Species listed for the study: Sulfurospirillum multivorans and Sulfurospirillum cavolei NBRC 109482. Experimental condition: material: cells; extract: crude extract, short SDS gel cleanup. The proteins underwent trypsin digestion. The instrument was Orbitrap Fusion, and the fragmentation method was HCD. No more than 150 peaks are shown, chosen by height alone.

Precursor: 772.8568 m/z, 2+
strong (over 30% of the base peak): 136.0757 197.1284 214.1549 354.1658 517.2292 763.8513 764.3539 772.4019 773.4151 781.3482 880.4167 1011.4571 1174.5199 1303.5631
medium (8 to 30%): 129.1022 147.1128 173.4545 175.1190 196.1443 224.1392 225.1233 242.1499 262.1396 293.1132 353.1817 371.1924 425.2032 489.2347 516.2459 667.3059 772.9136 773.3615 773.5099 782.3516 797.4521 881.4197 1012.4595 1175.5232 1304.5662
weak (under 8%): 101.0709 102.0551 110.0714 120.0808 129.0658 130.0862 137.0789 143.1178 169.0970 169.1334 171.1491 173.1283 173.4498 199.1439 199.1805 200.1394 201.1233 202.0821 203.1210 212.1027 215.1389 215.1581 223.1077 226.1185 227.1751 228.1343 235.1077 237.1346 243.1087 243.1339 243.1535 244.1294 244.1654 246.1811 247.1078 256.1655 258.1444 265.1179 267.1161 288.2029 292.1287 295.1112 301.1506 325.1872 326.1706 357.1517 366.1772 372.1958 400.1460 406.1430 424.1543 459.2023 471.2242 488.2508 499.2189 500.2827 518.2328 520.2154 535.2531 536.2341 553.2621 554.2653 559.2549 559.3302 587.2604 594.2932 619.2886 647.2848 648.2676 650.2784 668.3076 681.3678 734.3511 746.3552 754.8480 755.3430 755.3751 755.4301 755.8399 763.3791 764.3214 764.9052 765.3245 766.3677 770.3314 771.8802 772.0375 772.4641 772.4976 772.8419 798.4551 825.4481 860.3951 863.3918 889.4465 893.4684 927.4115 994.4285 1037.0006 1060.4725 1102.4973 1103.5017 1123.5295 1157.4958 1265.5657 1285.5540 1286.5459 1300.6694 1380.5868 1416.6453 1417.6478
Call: QLEYMVNNQYDK
Estimated confidence: very high, 99%
Mods: none
Chemical formula: C67H101N17O23S
Explained intensity: 66%
Bond coverage: 11 of 11
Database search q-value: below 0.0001
Protein: Membrane protein (SMUL_0227, A0AA86AJQ4)
Position in protein: 26-37
Precursor neutral mass: 1543.699 Da
Ions assigned: y1 = 147.1128, y2 = 262.1396, y3 = 425.2032, y4 = 553.2621, y5 = 667.3059, y6 = 781.3482, y7 = 880.4167, y8 = 1011.4571, y9 = 1174.5199, y10 = 1303.5631, y11 = 1416.6453, b2 = 242.1499, b3 = 371.1924, y1-H2O = 129.1022, y1-NH3 = 130.0862, y2-H2O = 244.1294, y4-H2O = 535.2531, y4-NH3 = 536.2341, y5-NH3 = 650.2784, y6-NH3 = 764.3214, y7-NH3 = 863.3918, y8-NH3 = 994.4285, y9-NH3 = 1157.4958, y10-H2O = 1285.5540, y10-NH3 = 1286.5459, b2-H2O = 224.1392, b2-NH3 = 225.1233, b3-H2O = 353.1817, b3-NH3 = 354.1658, b4-H2O = 516.2459, b4-NH3 = 517.2292, b5-H2O = 647.2848, b5-NH3 = 648.2676, b6-H2O = 746.3552, b7-H2O = 860.3951, b9-H2O = 1102.4973, b10-H2O = 1265.5657, b11-H2O = 1380.5868, a1 = 101.0709, a2 = 214.1549, prec-H2O(2+) = 763.8513, int(LE-CO) = 215.1389, int(NQ) = 243.1087, int(LE) = 243.1339, int(EY-CO) = 265.1179, int(YM-CO) = 267.1161, int(QY) = 292.1287, int(EY) = 293.1132, int(YM) = 295.1112, int(NNQ) = 357.1517, int(EYM-H2O) = 406.1430, int(EYM) = 424.1543, int(MVNN) = 459.2023, int(NNQY) = 520.2154, imm. E = 102.0551, imm. Y = 136.0757, imm. Y isotope = 137.0789, a2 isotope = 215.1581, b2 isotope = 243.1535, b3 isotope = 372.1958, b4-NH3 isotope = 518.2328, y4 isotope = 554.2653, y5 isotope = 668.3076, prec-H2O(2+) isotope = 764.3539, y6-NH3 isotope = 765.3245, y6 isotope = 782.3516, y7 isotope = 881.4197, y8 isotope = 1012.4595, b9-H2O isotope = 1103.5017, y9 isotope = 1175.5232, y10 isotope = 1304.5662, y11 isotope = 1417.6478